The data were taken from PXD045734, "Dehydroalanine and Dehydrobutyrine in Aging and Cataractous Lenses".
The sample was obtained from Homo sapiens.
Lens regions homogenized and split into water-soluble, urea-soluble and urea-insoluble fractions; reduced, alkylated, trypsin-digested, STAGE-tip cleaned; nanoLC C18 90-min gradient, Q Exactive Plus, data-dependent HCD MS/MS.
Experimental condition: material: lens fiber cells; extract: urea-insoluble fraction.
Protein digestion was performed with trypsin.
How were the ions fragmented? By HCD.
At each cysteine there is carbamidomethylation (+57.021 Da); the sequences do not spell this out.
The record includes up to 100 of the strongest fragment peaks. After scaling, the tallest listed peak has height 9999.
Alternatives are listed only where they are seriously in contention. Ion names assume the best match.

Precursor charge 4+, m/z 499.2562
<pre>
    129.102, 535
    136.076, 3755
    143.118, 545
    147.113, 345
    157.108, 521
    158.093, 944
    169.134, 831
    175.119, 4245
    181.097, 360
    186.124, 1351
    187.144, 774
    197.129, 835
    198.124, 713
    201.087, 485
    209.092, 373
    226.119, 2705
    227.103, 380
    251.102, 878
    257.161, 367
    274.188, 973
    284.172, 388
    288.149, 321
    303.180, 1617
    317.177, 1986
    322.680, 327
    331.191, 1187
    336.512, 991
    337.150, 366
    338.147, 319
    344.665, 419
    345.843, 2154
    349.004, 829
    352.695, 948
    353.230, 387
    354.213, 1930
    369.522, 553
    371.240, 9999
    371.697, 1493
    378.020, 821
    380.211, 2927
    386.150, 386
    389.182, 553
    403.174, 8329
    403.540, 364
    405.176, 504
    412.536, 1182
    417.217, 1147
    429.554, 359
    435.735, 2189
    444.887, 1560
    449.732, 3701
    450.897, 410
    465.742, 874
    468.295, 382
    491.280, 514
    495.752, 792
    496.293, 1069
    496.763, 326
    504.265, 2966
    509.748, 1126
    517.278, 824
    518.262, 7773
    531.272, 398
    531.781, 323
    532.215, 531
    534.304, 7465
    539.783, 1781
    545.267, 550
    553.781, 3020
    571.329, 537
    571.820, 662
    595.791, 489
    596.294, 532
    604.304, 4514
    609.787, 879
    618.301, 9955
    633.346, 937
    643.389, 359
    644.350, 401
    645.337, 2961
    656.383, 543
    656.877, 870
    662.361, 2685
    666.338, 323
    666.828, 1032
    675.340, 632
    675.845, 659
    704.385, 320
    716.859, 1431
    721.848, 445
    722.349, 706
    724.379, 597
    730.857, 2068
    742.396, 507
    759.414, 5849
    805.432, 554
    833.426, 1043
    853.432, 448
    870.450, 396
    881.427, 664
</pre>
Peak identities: {"y1": 175.119, "y2": 274.188, "y3": 371.240, "y3++": 186.124, "y4": 534.304, "y5": 662.361, "y6": 759.414, "y6++": 380.211, "b2": 288.149, "b3": 403.174, "b4": 532.215, "b5++": 344.665, "b7++": 449.732, "b8++": 518.262, "b8+++": 345.843, "b9++": 553.781, "b9+++": 369.522, "b10++": 618.301, "b10+++": 412.536, "b11++": 666.828, "b11+++": 444.887, "b12++": 730.857, "y1-H2O": 157.108, "y1-NH3": 158.093, "y2-NH3": 257.161, "y3-H2O": 353.230, "y3-NH3": 354.213, "y4-NH3": 517.278, "y5-NH3": 645.337, "y6-NH3++": 371.697, "y7-H2O": 870.450, "b3-NH3": 386.150, "b7-NH3": 881.427, "b8-NH3++": 509.748, "b9-NH3++": 545.267, "b10-NH3++": 609.787, "b12-H2O++": 721.848, "b12-NH3++": 722.349, "int(PV-CO)": 169.134, "int(PV)": 197.129, "int(PQ-CO)": 198.124, "int(AE)": 201.087, "int(EP-H2O)": 209.092, "int(PQ)": 226.119, "int(EP)": 227.103, "int(HAE)": 338.147, "int(PQY)": 389.182, "Imm-Y": 136.076}
Match: RMDERPIHAEPQYPVR (firm, 99%)
Calculated mass: 1992.9952 Da
Matched intensity: 70%
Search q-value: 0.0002